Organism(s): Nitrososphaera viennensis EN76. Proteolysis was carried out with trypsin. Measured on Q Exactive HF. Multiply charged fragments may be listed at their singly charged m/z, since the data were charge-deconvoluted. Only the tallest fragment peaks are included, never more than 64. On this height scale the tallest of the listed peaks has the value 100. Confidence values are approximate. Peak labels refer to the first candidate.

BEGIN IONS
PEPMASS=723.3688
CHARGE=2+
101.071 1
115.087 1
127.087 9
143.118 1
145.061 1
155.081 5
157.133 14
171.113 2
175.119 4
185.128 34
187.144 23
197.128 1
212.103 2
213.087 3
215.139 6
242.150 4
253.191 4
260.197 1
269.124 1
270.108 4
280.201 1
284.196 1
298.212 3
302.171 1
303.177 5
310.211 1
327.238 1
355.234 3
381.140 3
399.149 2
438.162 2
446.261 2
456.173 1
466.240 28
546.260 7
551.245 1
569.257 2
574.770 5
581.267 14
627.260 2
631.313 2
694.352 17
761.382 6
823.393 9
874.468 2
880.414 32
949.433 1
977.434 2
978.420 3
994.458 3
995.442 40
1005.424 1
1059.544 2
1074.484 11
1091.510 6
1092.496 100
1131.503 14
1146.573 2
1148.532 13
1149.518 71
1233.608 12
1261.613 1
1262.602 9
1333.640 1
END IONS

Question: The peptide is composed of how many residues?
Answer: The peptide has 14 residues.

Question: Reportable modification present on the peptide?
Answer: No, none to report.

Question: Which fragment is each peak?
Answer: 175.119 [y1 +R]; 303.177 [y3 +GA]; 466.240 [y4 +Y]; 581.267 [y5 +D]; 694.352 [y6 +I]; 823.393 [y7 +E]; 880.414 [y8 +G]; 994.458 [y9 +N]; 1091.510 [y10 +P]; 546.260 [y10^2]; 1148.532 [y11 +G]; 574.770 [y11^2]; 1261.613 [y12 +I]; 631.313 [y12^2]; 185.128 [b2 +IA]; 298.212 [b3 +I]; 355.234 [b4 +G]; 977.434 [y9-NH3]; 1074.484 [y10-NH3]; 1131.503 [y11-NH3]; 280.201 [b3-H2O]; 157.133 [a2]; 327.238 [a4]; 242.150 [int AIG]; 269.124 [int GPN]

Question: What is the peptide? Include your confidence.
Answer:
#1 IAIGPNGEIDYGAR (prob. 0.90)